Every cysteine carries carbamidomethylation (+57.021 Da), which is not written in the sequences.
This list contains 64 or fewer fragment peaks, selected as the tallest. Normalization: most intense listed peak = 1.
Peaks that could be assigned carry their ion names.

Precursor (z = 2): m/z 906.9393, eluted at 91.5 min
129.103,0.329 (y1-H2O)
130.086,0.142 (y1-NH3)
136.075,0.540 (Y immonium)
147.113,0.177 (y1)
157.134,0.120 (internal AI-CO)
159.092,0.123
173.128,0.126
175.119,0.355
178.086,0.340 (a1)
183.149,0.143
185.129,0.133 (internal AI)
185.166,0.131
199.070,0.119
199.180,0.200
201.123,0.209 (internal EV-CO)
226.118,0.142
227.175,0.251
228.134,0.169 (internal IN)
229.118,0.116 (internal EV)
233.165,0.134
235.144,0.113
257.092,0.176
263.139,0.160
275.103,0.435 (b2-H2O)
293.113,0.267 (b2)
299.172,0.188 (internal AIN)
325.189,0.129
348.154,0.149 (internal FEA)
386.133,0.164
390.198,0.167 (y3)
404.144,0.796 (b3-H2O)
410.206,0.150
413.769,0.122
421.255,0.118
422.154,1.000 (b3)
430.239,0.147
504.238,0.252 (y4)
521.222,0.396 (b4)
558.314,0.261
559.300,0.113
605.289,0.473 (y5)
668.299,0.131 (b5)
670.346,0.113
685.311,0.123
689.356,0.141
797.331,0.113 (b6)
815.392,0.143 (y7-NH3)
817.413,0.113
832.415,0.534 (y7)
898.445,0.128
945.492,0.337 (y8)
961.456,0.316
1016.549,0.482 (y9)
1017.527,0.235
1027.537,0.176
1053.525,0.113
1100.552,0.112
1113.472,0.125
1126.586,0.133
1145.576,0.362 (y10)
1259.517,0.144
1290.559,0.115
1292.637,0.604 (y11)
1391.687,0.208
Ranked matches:
- [Acetyl]-YSEVFEAINITNNEK, 90%
Chemical formula: C80H121N19O29
Calculated mass: 1811.8578 Da
Precursor error: +3.5 ppm
Explained intensity: 62%
Bond coverage: 11 of 14
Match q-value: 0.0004
Observed mass: 1811.864 Da

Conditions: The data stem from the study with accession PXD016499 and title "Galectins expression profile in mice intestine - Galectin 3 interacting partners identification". This sample is of Mus musculus origin. Sample details: strain: C57BL/6; material: jejunum enterocytes. The enzyme used for digestion was trypsin. The fragmentation method was HCD.